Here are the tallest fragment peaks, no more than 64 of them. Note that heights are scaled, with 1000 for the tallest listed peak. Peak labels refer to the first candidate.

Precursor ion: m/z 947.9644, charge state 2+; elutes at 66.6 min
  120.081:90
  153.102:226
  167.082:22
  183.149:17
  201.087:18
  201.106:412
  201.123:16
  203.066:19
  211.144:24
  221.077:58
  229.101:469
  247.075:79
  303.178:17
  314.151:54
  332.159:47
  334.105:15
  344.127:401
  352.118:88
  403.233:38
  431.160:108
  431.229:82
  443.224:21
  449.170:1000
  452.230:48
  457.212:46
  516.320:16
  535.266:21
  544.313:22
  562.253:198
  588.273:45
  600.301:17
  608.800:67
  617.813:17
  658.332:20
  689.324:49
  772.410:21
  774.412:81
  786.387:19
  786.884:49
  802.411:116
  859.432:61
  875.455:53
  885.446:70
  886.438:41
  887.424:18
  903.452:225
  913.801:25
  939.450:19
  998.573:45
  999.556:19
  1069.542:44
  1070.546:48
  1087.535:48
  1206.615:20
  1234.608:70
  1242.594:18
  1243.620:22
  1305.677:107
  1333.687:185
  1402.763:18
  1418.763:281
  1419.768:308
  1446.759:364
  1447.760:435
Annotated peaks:
221.08 y(2) +DS
352.12 y(3) +M
449.17 y(4) +P
562.25 y(5) +L
1206.62 y(11)
588.27 b(6)
689.32 b(7) +T
802.41 b(8) +I
903.45 b(9) +T
452.23 b(9)²⁺
1087.54 b(11) +PS
1234.61 b(12) +F
617.81 b(12)²⁺
1333.69 b(13) +V
1446.76 b(14) +L
772.41 b(15)²⁺ +P
203.07 y(2)-H2O
334.11 y(3)-H2O
431.16 y(4)-H2O
885.45 b(9)-H2O
886.44 b(9)-NH3
443.22 b(9)-H2O²⁺
1069.54 b(11)-H2O
535.27 b(11)-H2O²⁺
608.80 b(12)-H2O²⁺
658.33 b(13)-H2O²⁺
774.41 a(8)
875.46 a(9)
1305.68 a(13)
1418.76 a(14)
939.45 prec-NH3²⁺
183.15 int(LP-CO)
201.11 int(PM-CO)
211.14 int(LP)
229.10 int(PM)
247.08 int(MD)
314.15 int(PSF-H2O)
332.16 int(PSF)
344.13 int(PMD)
431.23 int(PSFV)
457.21 int(LPMD)
544.31 int(PSFVL)
120.08 Imm-F
1070.55 b(11)-H2O M+1
1419.77 a(14) M+1
1447.76 b(14) M+1
Matches:
1. RTGSGETITPSFVLPMDS (99%)
Mods: none | Chemical formula: C81H131N21O29S | Calculated mass: 1893.9142 Da | Precursor mass error: +0.0 ppm | Cleavages seen: 10 of 17 | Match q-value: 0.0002 | Protein: Encapsulin nanocompartment protein Rv1762c (Rv1762c, O06797) | Position in protein: 245-262 | Species: Mycobacterium tuberculosis | Precursor neutral mass: 1893.914 Da

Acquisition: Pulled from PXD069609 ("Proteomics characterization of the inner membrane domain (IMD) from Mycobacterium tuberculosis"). Sample: Mycobacterium tuberculosis TBR27. Conditions of this sample: material: inner membrane domain fraction; medium: Middlebrook 7H9 with OADC. Enzyme used for proteolysis: trypsin. These spectra were measured on Q Exactive.